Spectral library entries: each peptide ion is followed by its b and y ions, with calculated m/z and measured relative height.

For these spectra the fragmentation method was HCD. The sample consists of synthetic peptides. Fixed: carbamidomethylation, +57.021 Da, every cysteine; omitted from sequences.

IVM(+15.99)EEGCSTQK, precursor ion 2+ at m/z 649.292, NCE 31
147.113 <100.0%> y1
213.160 <61.2%> b2
275.171 <13.7%> y2
360.195 <66.3%> b3
376.219 <16.4%> y3
463.251 <23.1%> y4
489.238 <6.0%> b4
680.303 <21.7%> y6
922.365 <2.0%> b8

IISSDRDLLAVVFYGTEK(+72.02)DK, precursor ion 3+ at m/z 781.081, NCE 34
147.113 <23.3%> y1
227.175 <14.4%> b2
262.140 <15.0%> y2
314.207 <5.8%> b3
450.743 <9.6%> b8 2+
462.256 <31.5%> y3
507.285 <11.1%> b9 2+
530.253 <8.1%> y8 2+
542.803 <14.6%> b10 2+
591.298 <15.7%> y4
692.346 <16.6%> y5
749.368 <100.0%> y6
787.394 <15.8%> b7
875.972 <11.2%> b16 2+
900.479 <20.8%> b8
912.431 <73.6%> y7
1013.563 <24.5%> b9
1058.034 <11.2%> y18 2+
1059.499 <70.3%> y8
1084.600 <92.7%> b10
1158.568 <32.6%> y9
1183.668 <67.2%> b11
1282.737 <28.9%> b12

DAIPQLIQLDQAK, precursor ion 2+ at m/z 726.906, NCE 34
147.113 <53.8%> y1
187.071 <8.5%> b2
218.150 <6.6%> y2
300.155 <4.9%> b3
346.208 <10.3%> y3
525.267 <4.4%> b5
702.378 <100.0%> y6
815.462 <46.9%> y7
928.546 <12.8%> y8

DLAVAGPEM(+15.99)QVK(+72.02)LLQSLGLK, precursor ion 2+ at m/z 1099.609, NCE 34
147.113 <15.8%> y1
229.118 <70.5%> b2
260.197 <5.2%> y2
300.155 <100.0%> b3
317.218 <20.2%> y3
399.224 <19.3%> b4
430.302 <12.5%> y4
470.261 <4.9%> b5
517.334 <25.8%> y5
645.393 <17.2%> y6
723.423 <3.3%> y12 2+
758.477 <28.2%> y7
836.471 <7.4%> y14 2+
864.982 <4.7%> y15 2+
871.561 <27.1%> y8
1071.677 <44.8%> y9
1170.746 <20.0%> y10
1298.804 <10.9%> y11
1445.840 <4.6%> y12
1671.935 <4.8%> y14
1728.956 <7.5%> y15
1799.994 <3.3%> y16

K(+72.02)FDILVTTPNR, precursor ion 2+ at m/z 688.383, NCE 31
175.119 <47.9%> y1
348.192 <9.2%> b2
386.215 <8.6%> y3
463.219 <23.2%> b3
487.262 <2.3%> y4
576.303 <6.4%> b4
588.310 <13.8%> y5
687.378 <36.7%> y6
689.387 <100.0%> b5
788.455 <0.9%> b6
800.462 <29.7%> y7
913.547 <6.0%> y8
1028.573 <17.3%> y9
1087.603 <2.1%> b9
1175.642 <3.8%> y10

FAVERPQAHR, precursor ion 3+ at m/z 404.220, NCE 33
175.119 <52.5%> y1
219.113 <18.1%> b2
304.667 <5.9%> y5 2+
312.178 <4.0%> y2
318.181 <0.7%> b3
382.717 <20.2%> y6 2+
383.215 <13.6%> y3
414.722 <1.1%> b7 2+
447.239 <26.4%> y7 2+
496.773 <99.9%> y8 2+
511.274 <3.2%> y4
532.291 <100.0%> y9 2+
608.326 <46.5%> y5
828.436 <3.2%> b7

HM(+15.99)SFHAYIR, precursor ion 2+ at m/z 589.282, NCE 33
175.119 <56.0%> y1
285.102 <14.3%> b2
364.153 <6.1%> b6 2+
520.753 <10.9%> y8 2+
522.303 <19.1%> y4
659.362 <15.7%> y5
806.431 <14.0%> y6
893.463 <100.0%> y7
1040.498 <15.9%> y8